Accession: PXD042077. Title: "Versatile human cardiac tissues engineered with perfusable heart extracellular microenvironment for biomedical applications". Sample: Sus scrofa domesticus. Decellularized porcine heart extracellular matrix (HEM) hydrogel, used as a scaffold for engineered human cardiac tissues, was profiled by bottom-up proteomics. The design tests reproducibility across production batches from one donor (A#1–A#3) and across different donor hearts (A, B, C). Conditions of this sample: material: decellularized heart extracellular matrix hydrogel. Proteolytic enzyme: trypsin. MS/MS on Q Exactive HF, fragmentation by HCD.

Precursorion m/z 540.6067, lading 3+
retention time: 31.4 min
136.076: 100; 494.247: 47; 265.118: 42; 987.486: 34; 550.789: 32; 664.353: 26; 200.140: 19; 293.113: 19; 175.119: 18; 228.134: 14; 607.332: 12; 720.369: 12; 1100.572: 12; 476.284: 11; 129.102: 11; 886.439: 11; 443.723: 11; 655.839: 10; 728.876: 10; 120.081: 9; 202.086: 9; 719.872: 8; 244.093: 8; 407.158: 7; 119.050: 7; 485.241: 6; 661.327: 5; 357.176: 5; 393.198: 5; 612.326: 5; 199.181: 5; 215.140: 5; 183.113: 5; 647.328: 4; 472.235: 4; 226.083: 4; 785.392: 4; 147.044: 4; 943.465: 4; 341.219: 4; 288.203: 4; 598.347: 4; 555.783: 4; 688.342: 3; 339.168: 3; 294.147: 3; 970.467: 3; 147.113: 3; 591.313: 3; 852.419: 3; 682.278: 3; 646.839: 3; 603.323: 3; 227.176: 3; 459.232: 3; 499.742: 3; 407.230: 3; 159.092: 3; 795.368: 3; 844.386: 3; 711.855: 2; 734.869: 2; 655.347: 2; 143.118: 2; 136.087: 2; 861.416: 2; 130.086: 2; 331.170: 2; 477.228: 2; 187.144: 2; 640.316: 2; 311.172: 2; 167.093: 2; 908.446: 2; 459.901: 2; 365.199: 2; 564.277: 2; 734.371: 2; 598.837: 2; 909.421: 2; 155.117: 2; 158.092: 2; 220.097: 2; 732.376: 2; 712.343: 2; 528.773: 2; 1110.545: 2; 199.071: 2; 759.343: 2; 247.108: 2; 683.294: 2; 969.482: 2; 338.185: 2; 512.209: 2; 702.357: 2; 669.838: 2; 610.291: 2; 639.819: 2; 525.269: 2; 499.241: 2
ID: YENLITTH(+57.02)DSTIR
Chance of being right: 90%
Modified residues: carbamidomethylation on H8
Formula: C69H110N20O25
Calculated monoisotopic mass: 1618.7951 Da
Bond coverage: 11 of 12
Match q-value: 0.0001
Source protein: Fibrinogen gamma chain (FGG, A0A8D1JIK3)
Protein positions: 123-135
Order taken from the database: S10-T11
Peak assignments: 136.076 [imm(Y)], 158.092 [y1-NH3], 175.119 [y1], 187.144 [int(IT-CO)], 199.181 [int(LI-CO)], 200.140 [int(NL-CO)], 215.140 [int(IT)], 226.083 [int(EN-H2O)], 227.176 [int(LI)], 228.134 [int(NL)], 244.093 [int(EN)], 265.118 [a2], 288.203 [y2], 293.113 [b2], 339.168 [int(ENL-H2O)], 341.219 [int(NLI)], 357.176 [int(ENL)], 393.198 [y6²⁺], 407.158 [b3], 443.723 [y7²⁺], 476.284 [y4], 485.241 [y8-H2O²⁺], 494.247 [y8²⁺], 512.209 [int(TTH(+57.02)D)], 550.789 [y9²⁺], 591.313 [y5], 607.332 [y10²⁺], 655.347 [y11-H2O²⁺], 655.839 [y11-NH3²⁺], 664.353 [y11²⁺], 719.872 [y12-H2O²⁺], 720.369 [y12-H2O²⁺ M+1], 728.876 [y12²⁺], 734.371 [b6], 785.392 [y6], 886.439 [y7], 969.482 [y8-H2O], 970.467 [y8-NH3], 987.486 [y8], 1100.572 [y9]